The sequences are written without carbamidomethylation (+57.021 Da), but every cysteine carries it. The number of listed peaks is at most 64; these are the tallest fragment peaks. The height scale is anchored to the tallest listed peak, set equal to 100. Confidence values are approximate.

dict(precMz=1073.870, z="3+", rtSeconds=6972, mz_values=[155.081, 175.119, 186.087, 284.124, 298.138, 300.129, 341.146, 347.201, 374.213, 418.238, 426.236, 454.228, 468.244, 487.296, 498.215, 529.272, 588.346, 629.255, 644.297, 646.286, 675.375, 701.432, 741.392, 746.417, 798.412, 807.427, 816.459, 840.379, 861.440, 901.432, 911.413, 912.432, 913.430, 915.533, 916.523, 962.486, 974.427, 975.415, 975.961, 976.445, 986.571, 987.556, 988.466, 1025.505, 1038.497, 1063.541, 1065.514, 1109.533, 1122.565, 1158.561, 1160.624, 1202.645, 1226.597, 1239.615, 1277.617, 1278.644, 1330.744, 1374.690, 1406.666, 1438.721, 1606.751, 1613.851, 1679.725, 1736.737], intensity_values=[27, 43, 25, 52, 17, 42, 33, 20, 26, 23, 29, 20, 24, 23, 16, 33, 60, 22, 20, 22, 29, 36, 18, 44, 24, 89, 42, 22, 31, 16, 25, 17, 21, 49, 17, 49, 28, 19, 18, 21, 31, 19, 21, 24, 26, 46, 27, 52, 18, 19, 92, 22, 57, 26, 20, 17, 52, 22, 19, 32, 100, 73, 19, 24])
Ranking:
#1 DTGPFQLAAHAPAEAEPGEGLSSAVDLTIAQR, 99%
Modifications: none
Chemical formula: C139H219N39O49
Theoretical neutral mass: 3218.5844 Da
Backbone bonds with an ion: 17 of 31
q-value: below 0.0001
From protein: GAF domain protein (SPO2715, Q5LPY1)
Position in protein: 58-89
Species: Ruegeria pomeroyi
Precursor neutral mass: 3218.588 Da
Fragment assignments:
175.119  y1
374.213  y3
487.296  y4
588.346  y5
701.432  y6
816.459  y7
915.533  y8
986.571  y9
1160.624  y11
1330.744  y13
1613.851  y16
807.427  y16²⁺
646.286  b6
901.432  b9
1038.497  b10
1109.533  b11
1277.617  b13
1406.666  b14
1606.751  b16
798.412  y16-H2O²⁺
1278.644  y26-H2O²⁺
629.255  b6-NH3
155.081  GP internal
284.124  EPG internal
298.138  PAE internal
341.146  PGEG internal
454.228  PGEGL internal
498.215  PAEAE internal

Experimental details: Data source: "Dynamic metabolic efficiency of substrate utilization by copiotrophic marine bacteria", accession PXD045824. Organisms in this study: Alteromonas macleodii and Ruegeria pomeroyi DSS-3. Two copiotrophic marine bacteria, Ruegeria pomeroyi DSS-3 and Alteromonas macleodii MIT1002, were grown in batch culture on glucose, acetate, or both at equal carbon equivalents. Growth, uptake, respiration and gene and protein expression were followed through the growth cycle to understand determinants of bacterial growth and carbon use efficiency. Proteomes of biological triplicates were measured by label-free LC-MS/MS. Recorded for this sample: strain: DSS-3; material: cells; medium: acetate. Digestion was done with trypsin. The measurements were made on Orbitrap Fusion.